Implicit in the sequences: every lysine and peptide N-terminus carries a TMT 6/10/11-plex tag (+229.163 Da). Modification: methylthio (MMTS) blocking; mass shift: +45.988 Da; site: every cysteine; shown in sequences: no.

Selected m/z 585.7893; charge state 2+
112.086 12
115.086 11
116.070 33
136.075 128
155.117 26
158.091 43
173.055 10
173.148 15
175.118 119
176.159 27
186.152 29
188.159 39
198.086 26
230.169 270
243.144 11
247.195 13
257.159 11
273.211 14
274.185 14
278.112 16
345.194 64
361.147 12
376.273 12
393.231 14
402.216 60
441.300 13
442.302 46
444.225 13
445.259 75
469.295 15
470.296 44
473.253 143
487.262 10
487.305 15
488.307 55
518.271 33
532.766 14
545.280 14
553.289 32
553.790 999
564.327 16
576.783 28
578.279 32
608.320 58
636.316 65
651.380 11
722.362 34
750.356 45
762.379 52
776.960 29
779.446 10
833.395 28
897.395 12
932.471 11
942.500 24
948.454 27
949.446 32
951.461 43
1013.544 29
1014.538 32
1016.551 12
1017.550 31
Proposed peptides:
* DGAYNM[Oxidation]VR: very high
PTMs: oxidation on M6
Chemical formula: C46[13C]4H80N13[15N]O16S
Monoisotopic mass: 1169.5702 Da
Mass error: -5.3 ppm
Matched intensity: 70%
Backbone bonds with an ion: 7 of 7
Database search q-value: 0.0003
Precursor neutral mass: 1169.564 Da
Peak labels:
y(1): 175.12
y(2): 274.19
b(1): 345.19
b(2): 402.22
b(3): 473.25
b(4): 636.32
b(5): 750.36
b(6): 897.40
y(1)-NH3: 158.09
y(2)-NH3: 257.16
y(7)-CH4SO: 762.38
b(6)-CH4SO: 833.40
a(3): 445.26
a(4): 608.32
a(5): 722.36
precursor-CH4SO^2: 553.79
precursor-H2O^2: 576.78
imm(R-NH3): 112.09
imm(Y): 136.08
intact tag: 230.17

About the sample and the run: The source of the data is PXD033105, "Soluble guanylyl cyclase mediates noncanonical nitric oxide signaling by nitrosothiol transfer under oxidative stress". The study's record names Mus musculus and Rattus norvegicus. The enzyme used for digestion was trypsin. Recorded on Q Exactive HF.